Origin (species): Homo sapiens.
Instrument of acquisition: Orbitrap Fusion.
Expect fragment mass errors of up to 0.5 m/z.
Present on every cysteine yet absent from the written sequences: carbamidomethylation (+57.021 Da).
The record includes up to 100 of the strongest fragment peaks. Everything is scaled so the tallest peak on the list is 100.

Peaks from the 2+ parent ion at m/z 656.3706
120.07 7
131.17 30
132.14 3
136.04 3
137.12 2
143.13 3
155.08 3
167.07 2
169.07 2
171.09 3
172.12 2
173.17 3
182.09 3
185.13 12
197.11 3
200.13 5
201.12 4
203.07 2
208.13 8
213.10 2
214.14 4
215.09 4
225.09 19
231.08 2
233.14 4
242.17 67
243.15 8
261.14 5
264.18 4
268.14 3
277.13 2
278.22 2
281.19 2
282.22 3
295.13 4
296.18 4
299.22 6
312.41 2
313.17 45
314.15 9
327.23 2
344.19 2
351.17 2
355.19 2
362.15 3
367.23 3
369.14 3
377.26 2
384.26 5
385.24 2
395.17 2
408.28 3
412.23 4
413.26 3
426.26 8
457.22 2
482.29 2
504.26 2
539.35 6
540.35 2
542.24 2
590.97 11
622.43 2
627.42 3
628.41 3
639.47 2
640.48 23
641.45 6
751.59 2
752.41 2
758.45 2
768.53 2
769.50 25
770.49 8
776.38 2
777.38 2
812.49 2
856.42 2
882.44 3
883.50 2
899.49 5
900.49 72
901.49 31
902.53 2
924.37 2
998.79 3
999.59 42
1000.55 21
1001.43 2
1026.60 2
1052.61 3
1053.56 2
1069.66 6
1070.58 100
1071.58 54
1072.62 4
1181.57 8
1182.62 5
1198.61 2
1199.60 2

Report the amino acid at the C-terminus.
It is arginine (R).

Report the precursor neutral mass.
1310.727 Da, calculated as (m/z − 1.00728) × 2.

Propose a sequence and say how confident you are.
LQAVMETLLQR(+10.01) (99%)

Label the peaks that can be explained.
m/z 185.13: y1
m/z 214.14: a2
m/z 225.09: b2-NH3
m/z 242.17: b2
m/z 313.17: y2 or b3
m/z 384.26: a4
m/z 408.28: y3-H2O
m/z 412.23: b4
m/z 426.26: y3
m/z 539.35: y4
m/z 540.35: y4 iso1
m/z 590.97: y10-H2O 2+
m/z 622.43: y5-H2O
m/z 640.48: y5
m/z 641.45: y5 iso1
m/z 769.50: y6
m/z 770.49: y6 iso1
m/z 882.44: y7-H2O
m/z 900.49: y7
m/z 901.49: y7 iso1
m/z 999.59: y8
m/z 1000.55: y8 iso1
m/z 1052.61: y9-H2O
m/z 1070.58: y9
m/z 1071.58: y9 iso1
m/z 1181.57: y10-NH3
m/z 1182.62: y10-NH3 iso1
m/z 1198.61: y10
m/z 1199.60: y10 iso1

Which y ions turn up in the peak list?
y1, y3, y4, y5, y6, y7, y8, y9 and y10.

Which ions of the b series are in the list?
b2 and b4.